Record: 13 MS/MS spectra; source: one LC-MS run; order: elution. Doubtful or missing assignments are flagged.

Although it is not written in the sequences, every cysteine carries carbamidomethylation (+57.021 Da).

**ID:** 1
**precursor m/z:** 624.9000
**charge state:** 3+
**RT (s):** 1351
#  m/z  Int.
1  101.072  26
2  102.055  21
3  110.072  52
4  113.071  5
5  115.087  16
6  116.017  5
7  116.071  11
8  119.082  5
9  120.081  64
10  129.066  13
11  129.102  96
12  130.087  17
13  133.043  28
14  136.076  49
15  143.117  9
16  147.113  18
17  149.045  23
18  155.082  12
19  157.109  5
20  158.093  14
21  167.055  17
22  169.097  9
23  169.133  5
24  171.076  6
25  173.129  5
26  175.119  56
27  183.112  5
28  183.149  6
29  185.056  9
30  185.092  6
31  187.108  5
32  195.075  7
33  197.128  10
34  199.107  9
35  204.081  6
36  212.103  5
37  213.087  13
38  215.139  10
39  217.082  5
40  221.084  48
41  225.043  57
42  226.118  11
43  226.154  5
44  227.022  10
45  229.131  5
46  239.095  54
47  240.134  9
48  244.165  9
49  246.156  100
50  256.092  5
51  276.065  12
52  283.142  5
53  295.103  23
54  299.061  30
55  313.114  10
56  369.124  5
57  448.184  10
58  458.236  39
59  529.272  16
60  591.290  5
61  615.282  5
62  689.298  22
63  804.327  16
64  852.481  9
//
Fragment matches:
101.072	imm Q
102.055	imm E
120.081	imm F
133.043	imm C(cam)
157.109	y1-H2O
158.093	y1-NH3
175.119	y1
229.131	y2-NH3
246.156	y2
448.184	b4
458.236	y4
529.272	y5
689.298	y6
804.327	y7
Candidate sequences:
* FGQDCAETCDCAPDAR	90%
Share of listed intensity explained: 35%

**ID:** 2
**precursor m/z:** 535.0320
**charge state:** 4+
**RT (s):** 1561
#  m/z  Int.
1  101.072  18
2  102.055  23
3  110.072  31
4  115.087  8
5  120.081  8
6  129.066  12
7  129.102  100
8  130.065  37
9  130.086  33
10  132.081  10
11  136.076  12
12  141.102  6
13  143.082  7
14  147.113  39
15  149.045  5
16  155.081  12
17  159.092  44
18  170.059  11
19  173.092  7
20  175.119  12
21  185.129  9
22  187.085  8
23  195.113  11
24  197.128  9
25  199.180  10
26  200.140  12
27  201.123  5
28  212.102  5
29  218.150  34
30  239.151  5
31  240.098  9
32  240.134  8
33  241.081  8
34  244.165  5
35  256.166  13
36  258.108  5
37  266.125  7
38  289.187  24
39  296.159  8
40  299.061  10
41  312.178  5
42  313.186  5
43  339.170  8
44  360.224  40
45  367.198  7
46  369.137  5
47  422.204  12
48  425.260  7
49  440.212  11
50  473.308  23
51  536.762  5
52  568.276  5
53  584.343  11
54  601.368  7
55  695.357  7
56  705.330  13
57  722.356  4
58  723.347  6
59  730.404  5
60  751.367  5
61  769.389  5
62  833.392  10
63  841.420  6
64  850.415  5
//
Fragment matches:
101.072	imm Q
102.055	a1
110.072	imm H
115.087	internal AA-CO
129.102	y1-H2O
130.086	y1-NH3
143.082	internal AA
147.113	y1
159.092	imm W
173.092	a2
185.129	internal LA
200.140	y2-H2O
201.123	y2-NH3
218.150	y2
240.098	internal EQ-H2O
256.166	internal LAA
258.108	internal EQ
266.125	internal QH
289.187	y3
313.186	internal QLA
360.224	y4
440.212	b4-H2O
473.308	y5
568.276	b5-H2O
584.343	y6-NH3
601.368	y6
695.357	b11-H2O^2
705.330	b6-H2O
723.347	b6
730.404	y7
833.392	b7-H2O
Candidate sequences:
* EAKEQHQKLWEEQLAAAK	90%
Share of listed intensity explained: 67%

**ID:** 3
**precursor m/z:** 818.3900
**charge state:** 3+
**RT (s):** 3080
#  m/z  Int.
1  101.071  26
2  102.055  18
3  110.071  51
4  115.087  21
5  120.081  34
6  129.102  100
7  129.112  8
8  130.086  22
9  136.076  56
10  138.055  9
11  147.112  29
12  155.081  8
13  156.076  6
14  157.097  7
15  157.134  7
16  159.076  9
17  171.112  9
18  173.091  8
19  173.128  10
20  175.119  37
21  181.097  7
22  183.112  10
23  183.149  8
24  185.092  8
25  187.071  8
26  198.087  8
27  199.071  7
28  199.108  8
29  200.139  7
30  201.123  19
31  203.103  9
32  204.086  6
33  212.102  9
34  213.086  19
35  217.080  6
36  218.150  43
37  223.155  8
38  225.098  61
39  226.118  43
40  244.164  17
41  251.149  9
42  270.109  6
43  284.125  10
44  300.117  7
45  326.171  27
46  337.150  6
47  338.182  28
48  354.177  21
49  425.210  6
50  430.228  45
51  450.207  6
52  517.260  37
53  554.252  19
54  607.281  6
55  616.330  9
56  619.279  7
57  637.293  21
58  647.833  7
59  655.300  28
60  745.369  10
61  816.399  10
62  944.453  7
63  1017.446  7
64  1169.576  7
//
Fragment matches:
101.071	imm Q
102.055	imm E
110.071	imm H
129.102	y1-H2O
130.086	y1-NH3
147.112	y1
157.097	internal SP-CO
159.076	internal DA-CO
171.112	internal TP-CO
181.097	internal TP-H2O
185.092	internal SP
187.071	internal DA
199.071	internal SE-H2O
199.108	internal TP
200.139	y2-H2O
201.123	y2-NH3
213.086	internal PD
217.080	internal SE
218.150	y2
223.155	internal HI-CO
225.098	b2
226.118	internal PQ
251.149	internal HI
284.125	internal PDA
300.117	internal SPD
326.171	internal PLD
338.182	b3
354.177	internal PQQ
425.210	b4
430.228	y4
517.260	y5
554.252	b5
616.330	y6
637.293	b6-H2O
655.300	b6
745.369	y7
816.399	y8
944.453	y9
1169.576	y11
Candidate sequences:
* SHISETPLDSESPQQAEVSPDAK at M+1	90%
Share of listed intensity explained: 72%

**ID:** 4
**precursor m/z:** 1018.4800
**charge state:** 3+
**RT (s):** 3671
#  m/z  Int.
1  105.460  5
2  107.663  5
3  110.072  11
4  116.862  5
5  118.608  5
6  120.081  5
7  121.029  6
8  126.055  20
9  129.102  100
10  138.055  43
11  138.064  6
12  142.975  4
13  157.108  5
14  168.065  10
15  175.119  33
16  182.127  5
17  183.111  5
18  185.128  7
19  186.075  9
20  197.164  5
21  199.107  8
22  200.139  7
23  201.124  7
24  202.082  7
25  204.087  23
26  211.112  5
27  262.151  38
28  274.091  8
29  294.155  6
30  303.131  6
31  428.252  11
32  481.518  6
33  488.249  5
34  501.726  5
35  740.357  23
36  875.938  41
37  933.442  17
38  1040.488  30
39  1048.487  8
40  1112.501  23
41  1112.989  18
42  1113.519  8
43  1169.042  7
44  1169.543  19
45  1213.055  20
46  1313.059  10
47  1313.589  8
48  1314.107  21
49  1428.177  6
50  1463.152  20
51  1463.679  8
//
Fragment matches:
110.072	imm H
120.081	imm F
157.108	y1-H2O
175.119	y1
182.127	b2-H2O
183.111	b2-NH3
185.128	internal AL
200.139	b2
201.124	internal SL
202.082	internal SN
262.151	y2
428.252	b4
488.249	y4
740.357	y13^2
875.938	y16^2
933.442	y17^2
1040.488	y9
1048.487	y19^2
1112.989	y20^2
1169.543	y10
1213.055	y22^2
1313.589	y24^2
1463.152	y27^2
Candidate sequences:
* KALDSNSLEN[Deamidated]DDLSAPGREPGHFNPESR	65%
* KALDSN[Deamidated]SLENDDLSAPGREPGHFNPESR	30%
Localization is not certain.

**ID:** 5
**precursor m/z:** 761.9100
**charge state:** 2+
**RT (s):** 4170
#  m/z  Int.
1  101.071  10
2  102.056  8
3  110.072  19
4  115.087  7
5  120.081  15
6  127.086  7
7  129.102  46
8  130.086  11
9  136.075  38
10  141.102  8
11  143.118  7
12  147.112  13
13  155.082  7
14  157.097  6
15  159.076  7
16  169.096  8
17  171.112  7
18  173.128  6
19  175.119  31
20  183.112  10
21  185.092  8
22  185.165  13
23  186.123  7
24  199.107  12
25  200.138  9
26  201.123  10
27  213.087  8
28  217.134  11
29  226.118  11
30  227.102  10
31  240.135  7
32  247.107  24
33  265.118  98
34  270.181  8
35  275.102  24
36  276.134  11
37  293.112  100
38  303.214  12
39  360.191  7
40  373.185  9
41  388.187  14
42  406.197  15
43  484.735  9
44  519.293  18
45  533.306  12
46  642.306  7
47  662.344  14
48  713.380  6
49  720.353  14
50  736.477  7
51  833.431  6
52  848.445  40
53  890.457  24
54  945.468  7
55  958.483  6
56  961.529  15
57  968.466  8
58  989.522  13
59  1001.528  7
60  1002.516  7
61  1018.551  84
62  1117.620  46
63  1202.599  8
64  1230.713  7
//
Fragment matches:
102.056	a1
129.102	y1-H2O
130.086	y1-NH3
136.075	imm Y
143.118	internal GL-CO
147.112	y1
157.097	internal VG
171.112	internal GL
173.128	internal LS-CO
183.112	internal LS-H2O
201.123	internal LS
265.118	a2
270.181	internal IVG
275.102	b2-H2O
293.112	b2
303.214	y2
388.187	b3-H2O
406.197	b3
533.306	y4
662.344	y5
848.445	y7
961.529	y8
1001.528	y9-NH3
1018.551	y9
1117.620	y10
1202.599	b11-H2O
1230.713	y11
Candidate sequences:
* EYIVGLSVETERK	99%
Share of listed intensity explained: 63%

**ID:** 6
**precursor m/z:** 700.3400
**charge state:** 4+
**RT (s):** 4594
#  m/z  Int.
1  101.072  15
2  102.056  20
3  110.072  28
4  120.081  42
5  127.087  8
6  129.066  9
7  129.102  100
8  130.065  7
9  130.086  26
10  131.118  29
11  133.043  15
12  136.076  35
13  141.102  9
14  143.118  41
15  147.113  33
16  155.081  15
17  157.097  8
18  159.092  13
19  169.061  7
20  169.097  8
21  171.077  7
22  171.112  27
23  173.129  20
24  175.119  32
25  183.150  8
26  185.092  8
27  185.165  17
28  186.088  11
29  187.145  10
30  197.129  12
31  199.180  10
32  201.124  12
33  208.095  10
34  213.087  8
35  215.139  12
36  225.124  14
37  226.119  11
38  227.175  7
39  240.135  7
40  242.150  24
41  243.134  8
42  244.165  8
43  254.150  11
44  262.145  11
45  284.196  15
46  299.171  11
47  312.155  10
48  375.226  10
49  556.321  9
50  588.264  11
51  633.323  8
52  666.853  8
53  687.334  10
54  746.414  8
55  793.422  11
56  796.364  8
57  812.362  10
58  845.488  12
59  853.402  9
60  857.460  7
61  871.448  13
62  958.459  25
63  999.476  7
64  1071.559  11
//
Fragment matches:
101.072	imm Q
102.056	imm E
129.102	y1-H2O
130.086	y1-NH3
133.043	imm C(cam)
147.113	y1
225.124	b2-NH3
242.150	b2
262.145	y2
299.171	b3
796.364	y23^3
871.448	y9
958.459	y10
1071.559	y11
Candidate sequences:
* LQGLEADCVRGPDGVCLSGGRGPQGDK	90%
Share of listed intensity explained: 33%

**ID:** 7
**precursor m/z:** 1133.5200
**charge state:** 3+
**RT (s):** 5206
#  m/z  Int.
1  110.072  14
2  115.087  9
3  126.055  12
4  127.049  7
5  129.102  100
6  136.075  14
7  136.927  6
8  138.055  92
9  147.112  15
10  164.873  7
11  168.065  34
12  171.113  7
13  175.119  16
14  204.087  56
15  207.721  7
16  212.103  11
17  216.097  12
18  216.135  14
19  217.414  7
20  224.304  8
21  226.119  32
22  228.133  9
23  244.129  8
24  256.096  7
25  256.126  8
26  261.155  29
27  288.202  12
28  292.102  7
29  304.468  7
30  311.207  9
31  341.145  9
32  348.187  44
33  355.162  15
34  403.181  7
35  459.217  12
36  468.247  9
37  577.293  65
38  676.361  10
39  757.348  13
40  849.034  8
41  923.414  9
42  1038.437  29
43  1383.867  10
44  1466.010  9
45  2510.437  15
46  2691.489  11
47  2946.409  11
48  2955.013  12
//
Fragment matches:
129.102	y1-H2O
147.112	y1
244.129	y2-NH3
261.155	y2
311.207	b3-H2O
348.187	y3
355.162	internal PQE
403.181	internal LSSD
459.217	y4-NH3
468.247	internal PQEL
577.293	y5
676.361	y6
Candidate sequences:
* ISKPQELSSDLNVGDTSQNSCVDCSVTQSNK at M+1	30%
* ISKPQELSSDLN[Deamidated]VGDTSQNSCVDCSVTQSNK	10%
* ISKPQELSSDLNVGDTSQN[Deamidated]SCVDCSVTQSNK	10%
* ISKPQELSSDLNVGDTSQ[Deamidated]NSCVDCSVTQSNK	5%

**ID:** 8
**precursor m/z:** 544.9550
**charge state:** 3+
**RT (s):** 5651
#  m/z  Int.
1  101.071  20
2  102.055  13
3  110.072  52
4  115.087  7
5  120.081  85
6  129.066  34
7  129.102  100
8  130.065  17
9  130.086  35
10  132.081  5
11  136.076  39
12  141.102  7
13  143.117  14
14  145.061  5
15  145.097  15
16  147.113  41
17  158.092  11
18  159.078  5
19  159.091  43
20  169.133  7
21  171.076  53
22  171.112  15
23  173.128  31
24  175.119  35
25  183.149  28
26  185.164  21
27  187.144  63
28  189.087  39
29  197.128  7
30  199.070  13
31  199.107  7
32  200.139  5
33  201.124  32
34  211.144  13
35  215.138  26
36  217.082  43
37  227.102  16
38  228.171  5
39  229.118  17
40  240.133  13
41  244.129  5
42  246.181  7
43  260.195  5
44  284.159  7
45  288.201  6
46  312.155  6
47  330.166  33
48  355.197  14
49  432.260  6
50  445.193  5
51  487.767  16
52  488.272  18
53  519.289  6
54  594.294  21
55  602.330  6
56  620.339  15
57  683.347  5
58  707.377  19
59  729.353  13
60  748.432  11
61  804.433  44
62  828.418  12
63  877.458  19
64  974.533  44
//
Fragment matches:
102.055	imm E
129.102	y1-H2O
130.086	y1-NH3
147.113	y1
159.091	imm W
189.087	a2
199.070	b2-H2O
217.082	b2
228.171	y2-H2O
246.181	y2
312.155	internal DTL-H2O
330.166	internal DTL
355.197	internal PEK
432.260	y3
445.193	internal DTLD
487.767	y8^2
488.272	y8^2 iso1
519.289	y4
602.330	y5-H2O
620.339	y5
729.353	internal PEKTSW
748.432	y6
974.533	y8
Candidate sequences:
* TDTLDLPEKTSWVK	95%
Share of listed intensity explained: 39%

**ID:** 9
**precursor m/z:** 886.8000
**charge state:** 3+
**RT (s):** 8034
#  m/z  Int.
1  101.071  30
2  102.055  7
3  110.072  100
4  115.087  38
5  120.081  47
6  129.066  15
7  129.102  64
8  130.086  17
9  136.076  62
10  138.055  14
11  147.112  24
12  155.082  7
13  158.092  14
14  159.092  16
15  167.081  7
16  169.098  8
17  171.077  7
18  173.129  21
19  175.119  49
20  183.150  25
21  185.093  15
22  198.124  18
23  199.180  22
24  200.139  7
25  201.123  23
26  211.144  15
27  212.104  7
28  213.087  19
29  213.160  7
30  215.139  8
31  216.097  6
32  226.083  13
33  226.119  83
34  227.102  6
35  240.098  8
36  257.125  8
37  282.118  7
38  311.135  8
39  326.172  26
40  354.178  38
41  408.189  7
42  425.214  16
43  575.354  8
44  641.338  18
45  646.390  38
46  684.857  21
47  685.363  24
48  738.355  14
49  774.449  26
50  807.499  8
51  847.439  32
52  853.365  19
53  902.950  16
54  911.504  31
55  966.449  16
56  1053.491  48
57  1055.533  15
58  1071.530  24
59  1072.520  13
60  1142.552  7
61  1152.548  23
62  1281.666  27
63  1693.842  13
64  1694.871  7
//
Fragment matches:
101.071	imm Q
110.072	imm H
158.092	y1-NH3
175.119	y1
199.180	a2
257.125	internal AAN
326.172	internal PLD
354.178	internal PQQ
425.214	internal PQQA
575.354	y5
641.338	y11^2
646.390	y6
684.857	y12^2
685.363	y12^2 iso1
774.449	y7
847.439	y15^2
902.950	y16-NH3^2
911.504	y8
1071.530	y9
1281.666	y11
1693.842	y15
Candidate sequences:
* LLPQQAANQPLDSPLCHQASLLSR at M+1	90%
Share of listed intensity explained: 42%

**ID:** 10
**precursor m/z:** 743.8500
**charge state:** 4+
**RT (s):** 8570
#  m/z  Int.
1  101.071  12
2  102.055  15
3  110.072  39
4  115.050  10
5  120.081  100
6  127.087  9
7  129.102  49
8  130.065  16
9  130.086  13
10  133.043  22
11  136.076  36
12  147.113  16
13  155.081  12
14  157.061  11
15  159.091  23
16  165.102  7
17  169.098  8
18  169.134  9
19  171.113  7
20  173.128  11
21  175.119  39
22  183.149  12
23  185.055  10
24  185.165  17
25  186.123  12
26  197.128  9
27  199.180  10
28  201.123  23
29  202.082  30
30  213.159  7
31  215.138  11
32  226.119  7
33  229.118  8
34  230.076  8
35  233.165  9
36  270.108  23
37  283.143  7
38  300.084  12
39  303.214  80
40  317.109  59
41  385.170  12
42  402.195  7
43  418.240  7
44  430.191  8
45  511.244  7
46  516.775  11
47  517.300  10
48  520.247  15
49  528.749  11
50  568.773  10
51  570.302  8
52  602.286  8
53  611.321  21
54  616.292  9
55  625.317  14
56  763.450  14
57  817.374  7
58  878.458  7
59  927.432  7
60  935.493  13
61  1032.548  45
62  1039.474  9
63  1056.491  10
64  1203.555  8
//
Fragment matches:
102.055	imm E
110.072	imm H
120.081	imm F
127.087	internal PG-CO
133.043	imm C(cam)
155.081	internal PG
169.134	internal PV-CO
175.119	y1
185.055	b2-NH3
197.128	internal PV
201.123	internal DL-CO
202.082	b2
229.118	internal DL
230.076	internal ND
270.108	internal PGD
300.084	b3-NH3
303.214	y2
317.109	b3
402.195	a4
418.240	y3
430.191	b4
516.775	y9^2
763.450	y6
935.493	y8
1032.548	y9
Candidate sequences:
* SNDLFPVHHLDNNEFCPGDFVVDKR at M+1	60%
* SNDLFPVHHLDNN[Deamidated]EFCPGDFVVDKR	15%
* SNDLFPVHHLDN[Deamidated]NEFCPGDFVVDKR	15%

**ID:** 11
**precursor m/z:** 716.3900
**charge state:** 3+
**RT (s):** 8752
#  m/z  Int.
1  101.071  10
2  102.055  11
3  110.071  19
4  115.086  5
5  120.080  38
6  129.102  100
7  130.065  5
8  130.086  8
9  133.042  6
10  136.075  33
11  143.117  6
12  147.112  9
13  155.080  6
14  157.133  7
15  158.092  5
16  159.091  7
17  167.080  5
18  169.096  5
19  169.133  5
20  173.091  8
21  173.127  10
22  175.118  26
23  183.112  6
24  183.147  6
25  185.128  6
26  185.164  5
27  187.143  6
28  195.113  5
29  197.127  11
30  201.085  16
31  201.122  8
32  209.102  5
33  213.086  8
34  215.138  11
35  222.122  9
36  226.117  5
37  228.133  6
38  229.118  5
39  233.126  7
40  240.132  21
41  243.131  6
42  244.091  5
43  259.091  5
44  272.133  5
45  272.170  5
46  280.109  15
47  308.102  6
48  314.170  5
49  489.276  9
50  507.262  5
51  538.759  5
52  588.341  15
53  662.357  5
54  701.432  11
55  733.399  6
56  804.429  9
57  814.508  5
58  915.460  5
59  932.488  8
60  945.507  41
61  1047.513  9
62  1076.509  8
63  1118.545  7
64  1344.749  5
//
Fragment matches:
101.071	imm Q
102.055	a1
120.080	imm F
136.075	imm Y
158.092	y1-NH3
169.096	b3-H2O^2
175.118	y1
240.132	b2-H2O
272.133	y2-NH3
489.276	y4
588.341	y5
701.432	y6
814.508	y7
945.507	y16^2
1344.749	y12
Candidate sequences:
* EKPYERPSFAQILVSLNR	90%
Share of listed intensity explained: 35%

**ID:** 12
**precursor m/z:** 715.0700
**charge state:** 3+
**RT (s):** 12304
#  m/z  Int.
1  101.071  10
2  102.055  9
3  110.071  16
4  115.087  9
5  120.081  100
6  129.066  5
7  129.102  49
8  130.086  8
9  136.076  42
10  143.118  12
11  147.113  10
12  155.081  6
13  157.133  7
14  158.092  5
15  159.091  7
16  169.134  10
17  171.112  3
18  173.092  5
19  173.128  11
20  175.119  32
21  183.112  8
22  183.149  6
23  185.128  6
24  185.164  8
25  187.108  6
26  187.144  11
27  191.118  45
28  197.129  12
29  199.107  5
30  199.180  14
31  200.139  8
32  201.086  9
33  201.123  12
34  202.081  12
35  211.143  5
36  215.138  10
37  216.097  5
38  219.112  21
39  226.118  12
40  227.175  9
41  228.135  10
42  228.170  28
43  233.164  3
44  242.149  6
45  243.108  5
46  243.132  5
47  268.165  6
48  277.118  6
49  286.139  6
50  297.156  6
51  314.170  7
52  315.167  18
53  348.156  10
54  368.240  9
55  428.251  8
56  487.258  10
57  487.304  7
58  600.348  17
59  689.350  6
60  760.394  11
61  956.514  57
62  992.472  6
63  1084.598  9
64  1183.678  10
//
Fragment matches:
101.071	imm Q
102.055	imm E
120.081	imm F
158.092	y1-NH3
175.119	y1
191.118	a2
219.112	b2
268.165	internal PVA
297.156	internal LSN-H2O
314.170	internal EAL
315.167	internal LSN
348.156	b3
428.251	internal LLSN
689.350	y6
760.394	y7
956.514	y9
1183.678	y11
Candidate sequences:
* AFEALLSNIVKPVASDIQAR at M+1	90%
Share of listed intensity explained: 43%

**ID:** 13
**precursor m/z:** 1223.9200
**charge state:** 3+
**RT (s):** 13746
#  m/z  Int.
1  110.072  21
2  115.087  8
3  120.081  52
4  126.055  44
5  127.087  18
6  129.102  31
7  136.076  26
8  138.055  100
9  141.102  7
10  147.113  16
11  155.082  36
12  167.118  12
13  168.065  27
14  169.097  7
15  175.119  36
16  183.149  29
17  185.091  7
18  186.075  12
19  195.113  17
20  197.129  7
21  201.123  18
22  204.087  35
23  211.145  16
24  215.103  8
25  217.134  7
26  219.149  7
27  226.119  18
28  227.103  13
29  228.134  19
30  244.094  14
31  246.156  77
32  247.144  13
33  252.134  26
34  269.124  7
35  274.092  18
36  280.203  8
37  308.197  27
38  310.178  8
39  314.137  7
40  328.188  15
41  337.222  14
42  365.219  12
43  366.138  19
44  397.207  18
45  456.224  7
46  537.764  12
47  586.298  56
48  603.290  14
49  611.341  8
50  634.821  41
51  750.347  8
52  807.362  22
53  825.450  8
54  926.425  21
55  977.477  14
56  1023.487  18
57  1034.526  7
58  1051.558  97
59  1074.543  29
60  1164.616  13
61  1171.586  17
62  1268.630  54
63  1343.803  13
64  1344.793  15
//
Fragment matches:
120.081	imm F
175.119	y1
228.134	internal GLG
244.094	internal GDA
246.156	y2
252.134	internal GPP
269.124	internal NGP
308.197	internal PPI
365.219	internal GPPI
456.224	internal PPFN
537.764	y12^2
586.298	y13^2
603.290	internal PPFNF
634.821	y14^2
750.347	y8
807.362	y9
977.477	y11
1074.543	y12
1171.586	y13
1268.630	y14
Candidate sequences:
* EANNGPPFNFPGNFGGSNAFGPPIPPPGLGGGAFGDAR at M+1	50%
* EANN[Deamidated]GPPFNFPGNFGGSNAFGPPIPPPGLGGGAFGDAR	5%

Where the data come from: Origin (species): Homo sapiens. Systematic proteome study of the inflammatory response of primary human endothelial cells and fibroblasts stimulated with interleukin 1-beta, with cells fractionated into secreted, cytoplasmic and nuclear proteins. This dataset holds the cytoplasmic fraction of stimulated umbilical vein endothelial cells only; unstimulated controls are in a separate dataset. Experimental condition: strain: HUVEC (primary human umbilical vein endothelial cells); material: endothelial cells; treatment: interleukin 1-beta; extract: cytoplasmic fraction; method: Q Exactive, data-dependent acquisition, label-free. Peptides were produced with trypsin as the protease. Frag. method: HCD.